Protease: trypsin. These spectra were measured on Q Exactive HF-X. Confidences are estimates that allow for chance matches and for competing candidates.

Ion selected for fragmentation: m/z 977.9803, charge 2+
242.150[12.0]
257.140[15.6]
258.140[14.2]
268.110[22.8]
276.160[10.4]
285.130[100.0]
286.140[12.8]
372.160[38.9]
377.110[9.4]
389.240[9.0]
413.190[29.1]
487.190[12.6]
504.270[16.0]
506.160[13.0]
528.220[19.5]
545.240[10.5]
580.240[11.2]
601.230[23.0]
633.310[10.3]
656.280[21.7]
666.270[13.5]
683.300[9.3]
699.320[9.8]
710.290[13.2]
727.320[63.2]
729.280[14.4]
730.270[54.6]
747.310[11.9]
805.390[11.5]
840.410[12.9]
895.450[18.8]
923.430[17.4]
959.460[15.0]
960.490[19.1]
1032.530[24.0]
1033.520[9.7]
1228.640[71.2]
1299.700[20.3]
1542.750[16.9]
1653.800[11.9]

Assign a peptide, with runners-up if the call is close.
FHQDQAPVGGLTAEDIEK
Posterior probability: 99%
Alternatives: none in contention

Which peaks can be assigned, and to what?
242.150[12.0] unassigned
257.140[15.6] a2
258.140[14.2] y2-H2O
268.110[22.8] unassigned
276.160[10.4] y2
285.130[100.0] b2
286.140[12.8] unassigned
372.160[38.9] unassigned
377.110[9.4] unassigned
389.240[9.0] y3
413.190[29.1] b3
487.190[12.6] unassigned
504.270[16.0] y4
506.160[13.0] unassigned
528.220[19.5] b4
545.240[10.5] unassigned
580.240[11.2] unassigned
601.230[23.0] unassigned
633.310[10.3] y5
656.280[21.7] b5
666.270[13.5] unassigned
683.300[9.3] unassigned
699.320[9.8] a6
710.290[13.2] b6-NH3
727.320[63.2] b6
729.280[14.4] unassigned
730.270[54.6] unassigned
747.310[11.9] unassigned
805.390[11.5] y7
840.410[12.9] b16++
895.450[18.8] y17-H2O++
923.430[17.4] b8
959.460[15.0] unassigned
960.490[19.1] unassigned
1032.530[24.0] y10
1033.520[9.7] unassigned
1228.640[71.2] y12
1299.700[20.3] y13
1542.750[16.9] y15
1653.800[11.9] y16-NH3

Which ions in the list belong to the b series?
b2, b3, b4, b5, b6, b8 and b16.

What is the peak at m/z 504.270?
m/z 504.270 = y4; the last 4 residues (DIEK), charge 1+.

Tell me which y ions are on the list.
y2, y3, y4, y5, y7, y10, y12, y13 and y15.